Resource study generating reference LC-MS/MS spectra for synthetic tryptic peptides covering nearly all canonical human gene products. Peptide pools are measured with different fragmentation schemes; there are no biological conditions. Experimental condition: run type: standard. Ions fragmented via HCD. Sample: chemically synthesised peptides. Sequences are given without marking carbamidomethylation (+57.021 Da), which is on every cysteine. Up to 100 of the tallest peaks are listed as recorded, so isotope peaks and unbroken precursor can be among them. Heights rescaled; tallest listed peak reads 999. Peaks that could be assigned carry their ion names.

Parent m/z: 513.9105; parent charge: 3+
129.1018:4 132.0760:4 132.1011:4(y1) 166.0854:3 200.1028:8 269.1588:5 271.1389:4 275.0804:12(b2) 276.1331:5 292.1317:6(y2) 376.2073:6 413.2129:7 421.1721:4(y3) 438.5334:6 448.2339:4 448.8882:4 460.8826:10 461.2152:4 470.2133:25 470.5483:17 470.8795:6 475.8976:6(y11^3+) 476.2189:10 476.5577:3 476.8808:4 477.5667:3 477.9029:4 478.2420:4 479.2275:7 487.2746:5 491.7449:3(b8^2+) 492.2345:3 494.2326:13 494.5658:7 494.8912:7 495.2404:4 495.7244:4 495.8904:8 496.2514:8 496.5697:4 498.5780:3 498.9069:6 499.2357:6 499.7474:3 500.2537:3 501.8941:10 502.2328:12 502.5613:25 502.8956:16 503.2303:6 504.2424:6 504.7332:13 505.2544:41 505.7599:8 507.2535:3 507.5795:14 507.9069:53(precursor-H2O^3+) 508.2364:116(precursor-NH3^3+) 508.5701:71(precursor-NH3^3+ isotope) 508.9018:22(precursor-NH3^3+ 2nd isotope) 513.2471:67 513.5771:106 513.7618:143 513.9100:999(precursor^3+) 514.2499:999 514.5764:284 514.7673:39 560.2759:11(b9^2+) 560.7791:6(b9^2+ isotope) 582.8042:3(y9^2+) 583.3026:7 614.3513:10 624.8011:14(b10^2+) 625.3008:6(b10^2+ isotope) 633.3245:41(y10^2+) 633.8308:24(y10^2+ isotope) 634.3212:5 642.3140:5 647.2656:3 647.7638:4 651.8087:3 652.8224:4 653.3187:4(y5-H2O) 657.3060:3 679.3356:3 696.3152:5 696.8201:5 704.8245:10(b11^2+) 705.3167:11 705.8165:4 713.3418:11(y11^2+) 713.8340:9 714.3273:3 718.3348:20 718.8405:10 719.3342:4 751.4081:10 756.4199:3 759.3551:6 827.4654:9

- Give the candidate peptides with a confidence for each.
  NCTHTRVLHECL (confident)